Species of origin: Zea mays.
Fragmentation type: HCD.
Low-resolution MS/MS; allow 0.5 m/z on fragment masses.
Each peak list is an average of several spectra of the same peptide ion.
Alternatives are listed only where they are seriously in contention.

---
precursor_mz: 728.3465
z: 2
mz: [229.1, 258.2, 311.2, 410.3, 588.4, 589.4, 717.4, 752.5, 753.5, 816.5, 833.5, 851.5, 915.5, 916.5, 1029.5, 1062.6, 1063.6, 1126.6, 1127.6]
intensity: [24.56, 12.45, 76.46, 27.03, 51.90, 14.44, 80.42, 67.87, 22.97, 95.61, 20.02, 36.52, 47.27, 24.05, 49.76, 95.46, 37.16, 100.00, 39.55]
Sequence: TDLPNVVEM[+15.9949]YMK [0.50]; else TDLPNVVEMYM[+15.9949]K [0.50]
Localization is not certain.
Protein: Alcohol dehydrogenase 2 (ADH2, P04707); Species: Zea mays
Marked peaks (top candidate): 588.4 (y4); 717.4 (y5); 816.5 (y6); 915.5 (y7); 1029.5 (y8); 1126.6 (y9); 410.3 (b4-NH3); 851.5 (b8-NH3); 589.4 (y4 isotope); 916.5 (y7 isotope); 1127.6 (y9 isotope)